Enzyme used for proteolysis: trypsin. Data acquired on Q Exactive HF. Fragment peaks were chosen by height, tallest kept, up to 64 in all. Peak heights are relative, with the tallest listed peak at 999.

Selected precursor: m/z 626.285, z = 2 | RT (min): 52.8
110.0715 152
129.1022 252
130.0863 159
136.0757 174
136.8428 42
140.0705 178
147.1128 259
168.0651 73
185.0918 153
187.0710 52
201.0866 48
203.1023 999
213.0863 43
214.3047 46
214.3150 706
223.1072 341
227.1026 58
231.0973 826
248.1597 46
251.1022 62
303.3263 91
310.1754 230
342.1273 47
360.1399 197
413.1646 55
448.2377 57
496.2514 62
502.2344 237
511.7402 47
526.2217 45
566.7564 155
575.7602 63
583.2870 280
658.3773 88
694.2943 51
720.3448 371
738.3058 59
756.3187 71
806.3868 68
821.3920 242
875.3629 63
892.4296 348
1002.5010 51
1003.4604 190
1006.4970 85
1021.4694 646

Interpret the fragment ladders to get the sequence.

Precursor m/z 626.285, charge 2+, neutral mass 1250.555 Da.

y series (read from the C-terminus; start 19.018, water plus a proton):
y1 147.1128: +128.0950 = K
y2 310.1754: +163.0626 = Y
y3 496.2514: +186.0760 = W
y4 583.2870: +87.0356 = S
y5 720.3448: +137.0578 = H
y6 821.3920: +101.0472 = T
y7 892.4296: +71.0376 = A
y8 1021.4694: +129.0398 = E
Whole peptide (MH+) minus the last y ion: 230.09 = a mass that would fit E + T, or M + V

From the N-terminus, the b series, with one proton (1.007) as its origin:
b2 231.0973: +230.0900 = a mass that would fit E + T, or M + V
b3 360.1399: +129.0426 = E
b 756.3187: +396.1788 = a stretch of undetermined residues
Remainder from the last b ion to MH+ minus water: 477.23 = a stretch of undetermined residues

That gives (230.0900 Da)EATHSWYK; these steps do not settle the rest.

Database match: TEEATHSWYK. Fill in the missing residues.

230.0900 = TE (calculated 230.090)
The whole peptide comes to 1250.557 Da, against 1250.555 measured.

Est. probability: 0.99
Labelled peaks: immonium H at 110.0715, y1-18 at 129.1022, y1-17 at 130.0863, immonium Y at 136.0757, y1 at 147.1128, internal EA at 201.0866, a2 at 203.1023, b2-18 at 213.0863, b2 at 231.0973, y2 at 310.1754, b3-18 at 342.1273, b3 at 360.1399, b4-18 at 413.1646, y3 at 496.2514, y8-18^2 at 502.2344, y9-18^2 at 566.7564, y9^2 at 575.7602, y4 at 583.2870, y5 at 720.3448, b7-18 at 738.3058, b7 at 756.3187, y6 at 821.3920, y7 at 892.4296, y8-18 at 1003.4604, y8 at 1021.4694